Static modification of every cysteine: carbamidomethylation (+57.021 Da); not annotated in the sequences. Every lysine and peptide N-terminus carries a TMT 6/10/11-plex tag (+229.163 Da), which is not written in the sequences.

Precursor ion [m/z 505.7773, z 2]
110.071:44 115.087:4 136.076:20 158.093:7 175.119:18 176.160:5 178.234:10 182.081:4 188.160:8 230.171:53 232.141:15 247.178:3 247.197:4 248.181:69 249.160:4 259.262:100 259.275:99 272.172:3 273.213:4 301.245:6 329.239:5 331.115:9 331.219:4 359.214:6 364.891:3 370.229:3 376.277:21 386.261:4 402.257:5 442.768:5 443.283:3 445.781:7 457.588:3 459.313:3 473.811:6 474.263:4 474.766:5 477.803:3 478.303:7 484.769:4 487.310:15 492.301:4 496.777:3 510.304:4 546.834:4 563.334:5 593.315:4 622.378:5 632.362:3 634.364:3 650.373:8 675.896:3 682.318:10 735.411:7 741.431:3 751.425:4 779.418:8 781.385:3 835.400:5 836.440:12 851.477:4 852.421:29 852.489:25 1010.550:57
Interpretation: VGTYEGR (very high, 98%)
Cleavages seen: 6 of 6 | Source protein: Quinol oxidase subunit 2 (qoxA, P34957) | Location: 204-210 | Organism: Bacillus subtilis | Stretches of unproven order: none
What each peak is: 175.119 y1 | 232.141 y2 | 682.318 y6 | 329.239 b1 | 386.261 b2 | 487.310 b3 | 650.373 b4 | 779.418 b5 | 836.440 b6 | 158.093 y1-NH3 | 632.362 b4-H2O | 301.245 a1 | 459.313 a3 | 622.378 a4 | 751.425 a5 | 496.777 precursor-H2O++ | 1010.550 precursor | 136.076 imm. Y | 230.171 intact tag

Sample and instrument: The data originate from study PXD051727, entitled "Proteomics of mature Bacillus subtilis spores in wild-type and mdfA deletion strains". Source species: Bacillus subtilis PY79. Sample conditions: strain: PY79; material: mature spores; extract: high pH reversed-phase peptide fraction; fraction: 4. Peptides were produced with trypsin as the protease. Measurements were performed with Orbitrap Fusion as the instrument.